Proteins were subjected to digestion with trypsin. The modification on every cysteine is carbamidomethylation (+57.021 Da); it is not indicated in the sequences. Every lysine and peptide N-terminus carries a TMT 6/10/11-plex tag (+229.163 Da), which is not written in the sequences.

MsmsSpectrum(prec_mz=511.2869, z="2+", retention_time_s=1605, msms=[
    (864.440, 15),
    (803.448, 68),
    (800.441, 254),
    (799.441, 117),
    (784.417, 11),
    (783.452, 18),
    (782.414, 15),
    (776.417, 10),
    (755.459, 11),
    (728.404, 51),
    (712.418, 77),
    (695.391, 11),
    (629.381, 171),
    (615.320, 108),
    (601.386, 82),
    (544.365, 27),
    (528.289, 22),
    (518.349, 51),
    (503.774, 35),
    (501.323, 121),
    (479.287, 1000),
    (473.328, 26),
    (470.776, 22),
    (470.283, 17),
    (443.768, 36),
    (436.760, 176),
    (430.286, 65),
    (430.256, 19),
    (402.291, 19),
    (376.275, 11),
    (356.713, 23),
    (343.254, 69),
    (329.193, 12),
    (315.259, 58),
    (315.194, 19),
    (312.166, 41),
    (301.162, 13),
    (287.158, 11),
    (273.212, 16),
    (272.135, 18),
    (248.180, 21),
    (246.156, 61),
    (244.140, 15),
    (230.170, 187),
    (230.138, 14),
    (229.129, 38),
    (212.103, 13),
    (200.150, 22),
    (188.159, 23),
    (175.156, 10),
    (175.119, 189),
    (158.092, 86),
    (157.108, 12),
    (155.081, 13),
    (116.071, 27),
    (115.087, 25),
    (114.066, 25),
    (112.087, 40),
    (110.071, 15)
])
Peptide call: LSAQM[Oxidation]AR (0.98)
Calculated mass: 1020.5589 Da
Share of listed intensity explained: 65%
Cleavages seen: 6 of 6
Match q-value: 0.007
Observed mass: 1020.559 Da
What each peak is:
112.087  imm. R-17
157.108  y1-18
158.092  y1-17
175.119  y1
229.129  y2-17
230.170  tag ion
246.156  y2
315.259  a1
329.193  y3-64
343.254  b1
402.291  a2
430.286  b2
473.328  a3
479.287  precursor-64^2+
501.323  b3
528.289  y5-64
601.386  a4
615.320  y6-64
629.381  b4
712.418  b5-64
776.417  b5
783.452  b6-64